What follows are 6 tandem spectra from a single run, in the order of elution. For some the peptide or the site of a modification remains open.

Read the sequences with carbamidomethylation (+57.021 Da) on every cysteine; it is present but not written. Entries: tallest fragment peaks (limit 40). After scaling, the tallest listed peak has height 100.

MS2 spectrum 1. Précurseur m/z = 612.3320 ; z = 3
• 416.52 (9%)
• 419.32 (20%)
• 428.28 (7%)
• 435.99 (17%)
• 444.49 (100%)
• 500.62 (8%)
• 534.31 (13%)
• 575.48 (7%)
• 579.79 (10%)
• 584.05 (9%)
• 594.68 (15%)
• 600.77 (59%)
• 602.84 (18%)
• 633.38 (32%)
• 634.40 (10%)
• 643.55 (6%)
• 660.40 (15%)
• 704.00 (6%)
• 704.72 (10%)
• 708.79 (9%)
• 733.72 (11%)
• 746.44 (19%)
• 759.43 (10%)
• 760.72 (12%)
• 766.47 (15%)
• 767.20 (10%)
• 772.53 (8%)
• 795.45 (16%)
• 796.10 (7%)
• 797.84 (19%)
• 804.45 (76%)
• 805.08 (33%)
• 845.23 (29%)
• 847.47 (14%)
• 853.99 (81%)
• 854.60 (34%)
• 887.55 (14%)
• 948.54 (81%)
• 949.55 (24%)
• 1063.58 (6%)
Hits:
  KVSISKEN[Deamidated]TTIVDGSGAK	0.95
Error: +3.2 ppm | Bond coverage: 11 of 17 | Residues whose order the peaks leave open: S3-I4, S5-K6, G14-K18
Fragment assignments:
ion	m/z
y5	419.32
b4	428.28
b8++	444.49
y6	534.31
y7	633.38
y7 M+1	634.40
b6	643.55
y14++	704.72
b13++	708.79
y8	746.44
b7	772.53
y16-H2O++	795.45
y16++	804.45
b17++ or y17-H2O++	845.23
y9	847.47
y17++	853.99
b8	887.55
y10	948.54
y10 M+1	949.55
y11	1063.58

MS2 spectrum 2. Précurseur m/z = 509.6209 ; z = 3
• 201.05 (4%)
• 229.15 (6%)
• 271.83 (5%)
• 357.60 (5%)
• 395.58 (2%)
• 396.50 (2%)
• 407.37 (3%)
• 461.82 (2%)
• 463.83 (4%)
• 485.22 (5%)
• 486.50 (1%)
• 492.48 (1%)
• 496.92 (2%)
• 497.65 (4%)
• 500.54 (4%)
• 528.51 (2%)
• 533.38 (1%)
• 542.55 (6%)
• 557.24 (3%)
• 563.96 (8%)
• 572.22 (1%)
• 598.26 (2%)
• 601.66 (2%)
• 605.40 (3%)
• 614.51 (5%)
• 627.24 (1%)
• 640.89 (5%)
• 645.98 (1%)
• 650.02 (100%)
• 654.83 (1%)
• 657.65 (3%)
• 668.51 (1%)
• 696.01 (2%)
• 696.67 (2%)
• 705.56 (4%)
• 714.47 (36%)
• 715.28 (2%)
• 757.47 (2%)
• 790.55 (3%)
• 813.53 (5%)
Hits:
  VEGDSIIVGN[Deamidated]GKPIK	0.95
Error: +3.7 ppm | Bond coverage: 5 of 14 | Taxon: Rhizobium leguminosarum | Residues whose order the peaks leave open: V1-E2, G3-D4, S5-I6, I7-G9, G11-K15
Fragment assignments:
ion	m/z
b2	229.15
y9++	463.83
y5	542.55
y11++	563.96
y13++	650.02
y6	657.65

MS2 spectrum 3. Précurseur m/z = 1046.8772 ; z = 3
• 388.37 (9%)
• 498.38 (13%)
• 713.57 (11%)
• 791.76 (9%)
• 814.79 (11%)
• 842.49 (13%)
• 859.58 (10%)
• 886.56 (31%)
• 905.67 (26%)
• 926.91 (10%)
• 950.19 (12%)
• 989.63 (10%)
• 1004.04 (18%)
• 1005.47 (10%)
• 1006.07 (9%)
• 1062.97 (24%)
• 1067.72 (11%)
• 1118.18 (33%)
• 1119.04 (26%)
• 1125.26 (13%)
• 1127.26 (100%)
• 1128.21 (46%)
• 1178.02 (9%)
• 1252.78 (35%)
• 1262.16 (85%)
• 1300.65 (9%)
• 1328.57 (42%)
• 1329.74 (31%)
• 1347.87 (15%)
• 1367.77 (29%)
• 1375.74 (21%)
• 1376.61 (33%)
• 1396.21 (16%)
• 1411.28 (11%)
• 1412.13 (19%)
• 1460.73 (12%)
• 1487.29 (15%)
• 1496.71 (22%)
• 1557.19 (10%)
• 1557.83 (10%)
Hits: none found

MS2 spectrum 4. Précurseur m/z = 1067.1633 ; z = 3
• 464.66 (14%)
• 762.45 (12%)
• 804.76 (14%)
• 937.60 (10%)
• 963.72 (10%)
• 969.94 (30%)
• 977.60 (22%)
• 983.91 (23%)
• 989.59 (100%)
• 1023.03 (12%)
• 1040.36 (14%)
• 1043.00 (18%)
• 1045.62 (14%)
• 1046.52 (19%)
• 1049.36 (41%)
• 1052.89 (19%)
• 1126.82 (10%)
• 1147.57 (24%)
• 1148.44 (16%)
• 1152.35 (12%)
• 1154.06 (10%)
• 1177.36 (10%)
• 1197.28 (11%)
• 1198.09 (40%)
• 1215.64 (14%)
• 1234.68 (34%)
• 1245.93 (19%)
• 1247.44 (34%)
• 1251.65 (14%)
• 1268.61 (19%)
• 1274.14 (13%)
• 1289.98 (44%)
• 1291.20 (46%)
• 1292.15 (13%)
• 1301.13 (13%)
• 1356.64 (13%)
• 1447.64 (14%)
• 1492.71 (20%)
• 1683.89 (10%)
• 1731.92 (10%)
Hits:
  LTTTTTSVVDSVEVESHAVDNDYGNAWMR via the M+2 peak	0.50
Fragment assignments:
ion	m/z
b19-H2O++	969.94
y18++	1046.52
y20++	1147.57
y21++	1197.28
y23++	1289.98

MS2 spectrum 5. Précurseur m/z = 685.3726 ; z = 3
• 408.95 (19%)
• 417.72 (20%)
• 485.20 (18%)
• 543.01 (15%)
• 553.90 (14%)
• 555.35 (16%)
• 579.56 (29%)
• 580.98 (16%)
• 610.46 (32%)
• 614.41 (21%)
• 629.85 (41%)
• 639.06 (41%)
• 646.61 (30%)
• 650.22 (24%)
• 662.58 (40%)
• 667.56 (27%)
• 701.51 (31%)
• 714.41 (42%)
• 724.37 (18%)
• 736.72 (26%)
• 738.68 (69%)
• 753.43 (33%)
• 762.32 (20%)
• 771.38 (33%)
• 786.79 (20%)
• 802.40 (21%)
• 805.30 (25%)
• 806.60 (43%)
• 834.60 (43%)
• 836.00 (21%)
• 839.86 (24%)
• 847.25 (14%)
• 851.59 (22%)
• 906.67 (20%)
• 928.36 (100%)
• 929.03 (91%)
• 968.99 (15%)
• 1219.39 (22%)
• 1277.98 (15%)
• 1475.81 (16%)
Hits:
  VVDEAIEAGIEHLVFVTGR	0.90
Error: +5.6 ppm | Bond coverage: 6 of 18 | Taxon: Rhizobium leguminosarum | Residues whose order the peaks leave open: V1-E4, G9-V14, F15-R19
Fragment assignments:
ion	m/z
y5	579.56
y11++	614.41
y12++	650.22
y13++	714.41
b14++	738.68
y14-H2O++	762.32
y14++	771.38
y15++	806.60
y17++ or y8	928.36
b14	1475.81

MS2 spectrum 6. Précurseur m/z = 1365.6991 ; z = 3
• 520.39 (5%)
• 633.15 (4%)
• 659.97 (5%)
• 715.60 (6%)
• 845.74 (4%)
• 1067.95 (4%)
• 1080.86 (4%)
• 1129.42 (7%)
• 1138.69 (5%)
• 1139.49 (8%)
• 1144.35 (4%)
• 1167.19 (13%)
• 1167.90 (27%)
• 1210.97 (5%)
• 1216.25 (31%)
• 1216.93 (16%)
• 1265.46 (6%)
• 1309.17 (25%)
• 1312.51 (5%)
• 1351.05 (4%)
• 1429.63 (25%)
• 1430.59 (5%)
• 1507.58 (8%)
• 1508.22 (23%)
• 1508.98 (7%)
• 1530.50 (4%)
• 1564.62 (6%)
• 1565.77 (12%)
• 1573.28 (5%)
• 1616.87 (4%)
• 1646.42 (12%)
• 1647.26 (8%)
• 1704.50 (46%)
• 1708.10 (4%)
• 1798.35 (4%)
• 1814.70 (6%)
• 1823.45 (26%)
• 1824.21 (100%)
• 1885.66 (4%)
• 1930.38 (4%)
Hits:
  VSLFPAADYDGVIQ[Deamidated]GLLGGTLDFAELGASGYAAVYIKDSK via the M+2 peak	0.55
  VSLFPAADYDGVIQGLLGGTLDFAELGASGYAAVYIKDSK via the M+3 peak	0.35
Fragment assignments (first sequence):
ion	m/z
y14++	715.60
y22++	1138.69
y10-H2O	1139.49
y23++ or b23-H2O++	1167.19
b23-NH3++	1167.90
y36+++	1216.25
y37+++	1265.46
y26++	1309.17
y14 or y28++	1429.63
y30++	1508.22
y31++	1565.77
y33++	1704.50
y36++	1824.21
b38++	1930.38

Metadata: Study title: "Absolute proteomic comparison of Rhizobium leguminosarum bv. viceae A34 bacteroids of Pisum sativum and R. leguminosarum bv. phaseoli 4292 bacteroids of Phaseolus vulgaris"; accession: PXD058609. enzyme=trypsin. Instrument: LTQ Orbitrap; fragmentation: CID. Expect fragment mass errors of up to 0.5 m/z.